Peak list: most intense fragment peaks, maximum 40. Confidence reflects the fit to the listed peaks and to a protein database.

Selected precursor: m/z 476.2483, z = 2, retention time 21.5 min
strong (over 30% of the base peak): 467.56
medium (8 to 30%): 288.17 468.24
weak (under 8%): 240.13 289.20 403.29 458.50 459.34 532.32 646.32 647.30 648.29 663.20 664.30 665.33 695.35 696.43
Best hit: QKYEDLR (99%)
Precursor error: -0.1 ppm
Explained intensity: 82%
Cleavages seen: 2 of 6
Order not fixed by the main ion series: Q1-K2, Y3-D5, L6-R7
Marked peaks:
240.13  b2-NH3
288.17  y2
467.56  prec-H2O 2+
646.32  b5-H2O
647.30  b5-NH3
648.29  b5-NH3 13C
664.30  b5
665.33  b5 13C
695.35  y5
696.43  y5 13C

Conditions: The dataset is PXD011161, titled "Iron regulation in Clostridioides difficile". The sample material stems from Clostridioides difficile 050-P50-2011. Protease used: trypsin. Acquisition: CID on LTQ Orbitrap Elite. Fragment masses are of low resolution, good to about 0.5 m/z.